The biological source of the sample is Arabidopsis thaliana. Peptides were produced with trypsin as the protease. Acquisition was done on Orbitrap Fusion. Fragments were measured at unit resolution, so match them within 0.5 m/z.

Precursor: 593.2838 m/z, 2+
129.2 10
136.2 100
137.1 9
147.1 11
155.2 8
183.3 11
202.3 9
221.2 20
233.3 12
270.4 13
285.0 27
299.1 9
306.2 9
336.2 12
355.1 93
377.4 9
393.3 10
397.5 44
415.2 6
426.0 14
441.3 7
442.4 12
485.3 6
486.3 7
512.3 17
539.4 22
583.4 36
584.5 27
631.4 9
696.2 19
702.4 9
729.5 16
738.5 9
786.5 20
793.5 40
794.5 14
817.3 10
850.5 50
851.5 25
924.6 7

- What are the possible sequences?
  DGYGPIAAM(ox)FK, 99%

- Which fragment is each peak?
  129.2 y1-H2O, 136.2 imm(Y), 147.1 y1, 155.2 b2-H2O, 336.2 b3, 393.3 b4, 397.5 y7(2+), 426.0 y8(2+), 441.3 y3, 512.3 y4, 583.4 y5, 793.5 y7, 794.5 y7 iso1, 850.5 y8, 851.5 y8 iso1

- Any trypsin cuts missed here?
  Zero missed sites.

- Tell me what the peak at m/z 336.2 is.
  For m/z 336.2, the assignment is b3: the first 3 residues (DGY), charge 1+.

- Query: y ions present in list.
  y1, y3, y4, y5, y7 and y8.